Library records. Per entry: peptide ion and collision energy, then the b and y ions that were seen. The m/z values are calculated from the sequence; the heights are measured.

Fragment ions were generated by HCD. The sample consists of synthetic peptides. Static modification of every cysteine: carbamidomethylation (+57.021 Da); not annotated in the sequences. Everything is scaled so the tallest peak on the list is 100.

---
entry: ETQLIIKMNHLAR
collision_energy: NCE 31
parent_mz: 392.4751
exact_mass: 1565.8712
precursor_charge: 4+
m_z: [175.119, 246.156, 248.653, 305.675, 328.192, 359.240, 365.887, 371.195, 403.581, 435.242, 491.784, 496.299, 548.326, 604.868, 610.342, 741.382, 869.477, 982.561]
i: [18, 30, 13, 6, 11, 31, 12, 20, 6, 100, 68, 15, 17, 6, 26, 52, 19, 2]
annotation: ["y1", "y2", "y4^2+", "y5^2+", "y8^3+", "y3", "y9^3+", "y6^2+", "y10^3+", "y7^2+", "y8^2+", "y4", "y9^2+", "y10^2+", "y5", "y6", "y7", "y8"]

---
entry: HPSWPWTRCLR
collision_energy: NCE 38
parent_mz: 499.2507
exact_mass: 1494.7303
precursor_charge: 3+
m_z: [175.119, 235.119, 288.203, 448.234, 494.761, 587.801, 631.317, 679.843, 988.515]
i: [52, 50, 4, 4, 33, 21, 42, 100, 4]
annotation: ["y1", "b2", "y2", "y3", "y7^2+", "y8^2+", "y9^2+", "y10^2+", "y7"]

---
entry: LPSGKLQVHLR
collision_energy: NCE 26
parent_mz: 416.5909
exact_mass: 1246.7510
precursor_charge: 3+
m_z: [175.119, 211.144, 213.135, 288.203, 425.262, 447.288, 475.798, 519.314, 524.330, 567.841, 652.389, 765.473, 1037.621]
i: [6, 5, 1, 3, 8, 2, 11, 78, 8, 100, 8, 10, 2]
annotation: ["y1", "b2", "y3^2+", "y2", "y3", "y7^2+", "y8^2+", "y9^2+", "y4", "y10^2+", "y5", "y6", "y9"]

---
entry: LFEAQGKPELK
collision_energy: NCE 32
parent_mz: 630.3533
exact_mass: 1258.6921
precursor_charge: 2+
m_z: [147.113, 260.197, 261.160, 389.239, 390.202, 400.237, 435.756, 461.239, 486.292, 500.277, 573.811, 589.298, 614.387, 646.320, 671.409, 774.414, 799.467, 870.504, 999.547, 1113.594, 1146.615]
i: [27, 49, 99, 3, 39, 5, 20, 15, 100, 35, 48, 5, 10, 3, 68, 4, 26, 71, 71, 4, 10]
annotation: ["y1", "y2", "b2", "y3", "b3", "y7^2+", "y8^2+", "b4", "y4", "y9^2+", "y10^2+", "b5", "y5", "b6", "y6", "b7", "y7", "y8", "y9", "b10", "y10"]

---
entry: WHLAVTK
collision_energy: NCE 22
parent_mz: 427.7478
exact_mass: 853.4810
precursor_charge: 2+
m_z: [147.113, 248.160, 324.146, 334.708, 347.229, 354.695, 418.266, 437.230, 508.267, 531.350, 607.335, 668.409, 708.383]
i: [18, 17, 72, 63, 4, 1, 18, 13, 6, 100, 14, 45, 12]
annotation: ["y1", "y2", "b2", "y6^2+", "y3", "b6^2+", "y4", "b3", "b4", "y5", "b5", "y6", "b6"]

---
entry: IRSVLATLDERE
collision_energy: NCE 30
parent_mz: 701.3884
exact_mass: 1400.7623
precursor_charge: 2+
m_z: [148.060, 270.192, 304.162, 357.224, 371.235, 433.204, 456.293, 548.231, 569.377, 627.862, 640.414, 644.846, 661.315, 741.462, 762.363, 833.400, 854.546, 946.484, 969.573, 1045.552, 1098.615, 1132.584]
i: [3, 5, 17, 1, 1, 100, 1, 1, 2, 12, 4, 2, 2, 2, 3, 7, 3, 5, 74, 3, 6, 11]
annotation: ["y1", "b2", "y2", "b3", "b7^2+", "y3", "b4", "y4", "b5", "b11^2+", "b6", "y11^2+", "y5", "b7", "y6", "y7", "b8", "y8", "b9", "y9", "b10", "y10"]

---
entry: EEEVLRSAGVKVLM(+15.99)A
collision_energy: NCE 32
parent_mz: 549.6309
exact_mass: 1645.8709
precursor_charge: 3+
m_z: [237.090, 259.092, 350.174, 388.135, 524.303, 577.338, 580.845, 630.379, 694.900, 733.428, 759.421, 1070.548]
i: [36, 18, 19, 7, 40, 17, 100, 57, 79, 29, 11, 6]
annotation: ["y2", "b2", "y3", "b3", "y10^2+", "y5", "y11^2+", "y12^2+", "y13^2+", "y7", "y14^2+", "b10"]

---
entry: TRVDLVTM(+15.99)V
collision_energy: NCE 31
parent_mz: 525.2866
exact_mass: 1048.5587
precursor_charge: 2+
m_z: [118.086, 258.156, 265.122, 293.171, 342.706, 357.224, 366.169, 393.229, 466.747, 472.251, 585.336, 684.404, 785.452, 932.487]
i: [9, 4, 37, 1, 3, 3, 24, 7, 5, 41, 88, 100, 46, 20]
annotation: ["y1", "b2", "y2", "b5^2+", "b6^2+", "b3", "y3", "b7^2+", "b8^2+", "b4", "b5", "b6", "b7", "b8"]

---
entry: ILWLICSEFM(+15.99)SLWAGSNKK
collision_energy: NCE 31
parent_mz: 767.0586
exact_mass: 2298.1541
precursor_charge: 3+
m_z: [147.113, 227.175, 275.208, 389.251, 413.255, 476.283, 526.339, 533.304, 604.341, 642.824, 750.861, 790.421, 830.877, 887.419, 903.505, 943.961, 990.537, 1037.000, 1093.542, 1137.572, 1284.641, 1500.715, 1660.746]
i: [12, 60, 5, 5, 67, 4, 20, 32, 42, 7, 17, 46, 97, 100, 11, 61, 22, 78, 14, 10, 10, 6, 7]
annotation: ["y1", "b2", "y2", "y3", "b3", "y4", "b4", "y5", "y6", "y11^2+", "y13^2+", "y7", "y14^2+", "y15^2+", "y8", "y16^2+", "y9", "y17^2+", "y18^2+", "y10", "y11", "y13", "y14"]

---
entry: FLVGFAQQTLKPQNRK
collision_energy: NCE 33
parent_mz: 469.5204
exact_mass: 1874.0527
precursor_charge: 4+
m_z: [147.113, 261.160, 273.161, 295.187, 303.214, 321.688, 360.228, 385.735, 414.242, 417.250, 417.257, 437.921, 442.277, 486.944, 492.801, 538.974, 545.315, 556.830, 564.318, 620.860, 635.355, 642.368, 656.378, 729.909, 729.912, 758.423, 770.463, 883.547, 984.595, 1112.653]
i: [20, 58, 2, 1, 1, 18, 4, 19, 1, 12, 12, 2, 12, 3, 46, 2, 3, 39, 13, 25, 7, 100, 48, 15, 15, 58, 16, 7, 6, 3]
annotation: ["y1", "b2", "y4^2+", "y7^3+", "y2", "y5^2+", "b3", "y6^2+", "y10^3+", "b4", "y3", "y11^3+", "y7^2+", "y12^3+", "y8^2+", "y14^3+", "y4", "y9^2+", "b5", "y10^2+", "b6", "y5", "y11^2+", "b13^2+", "y12^2+", "y13^2+", "y6", "y7", "y8", "y9"]

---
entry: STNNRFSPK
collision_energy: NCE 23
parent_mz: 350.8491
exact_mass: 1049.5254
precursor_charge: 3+
m_z: [147.113, 189.087, 244.166, 331.198, 374.709, 431.730, 482.254]
i: [15, 10, 14, 4, 8, 100, 52]
annotation: ["y1", "b2", "y2", "y3", "y6^2+", "y7^2+", "y8^2+"]